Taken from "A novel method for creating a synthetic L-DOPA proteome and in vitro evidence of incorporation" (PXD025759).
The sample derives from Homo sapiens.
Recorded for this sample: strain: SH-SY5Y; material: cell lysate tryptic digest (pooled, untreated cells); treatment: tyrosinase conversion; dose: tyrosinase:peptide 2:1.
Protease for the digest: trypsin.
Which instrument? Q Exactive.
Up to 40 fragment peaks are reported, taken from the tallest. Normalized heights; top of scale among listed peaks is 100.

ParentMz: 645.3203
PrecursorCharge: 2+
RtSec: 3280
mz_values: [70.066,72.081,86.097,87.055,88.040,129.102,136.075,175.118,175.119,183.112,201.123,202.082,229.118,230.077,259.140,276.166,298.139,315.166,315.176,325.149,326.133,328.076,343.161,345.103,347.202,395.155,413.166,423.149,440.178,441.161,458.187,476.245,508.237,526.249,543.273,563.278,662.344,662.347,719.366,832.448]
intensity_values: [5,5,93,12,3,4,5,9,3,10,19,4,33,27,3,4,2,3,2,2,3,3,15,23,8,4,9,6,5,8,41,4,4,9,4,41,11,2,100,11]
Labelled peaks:
175.119: y(1) +R
276.166: y(2) +T
347.202: y(3) +A
476.245: y(4) +E
563.278: y(5) +S
662.347: y(6) +V
719.366: y(7) +G
832.448: y(8) +I
229.118: b(2) +LD
343.161: b(3) +N
458.187: b(4) +D
259.140: y(2)-NH3
325.149: b(3)-H2O
326.133: b(3)-NH3
440.178: b(4)-H2O
441.161: b(4)-NH3
201.123: a(2)
315.166: a(3)
202.082: internal-DN-CO
230.077: internal-DN
345.103: internal-DND
72.081: immonium V
86.097: immonium L/I
87.055: immonium N
88.040: immonium D
ID: LDNDIGVSEATR (99%)
Calculated monoisotopic mass: 1288.6259 Da
Protein: Beta-galactosidase (lacZ, P00722)
Protein positions: 790-801
Protein's organism: Escherichia coli
Order taken from the database: L1-D2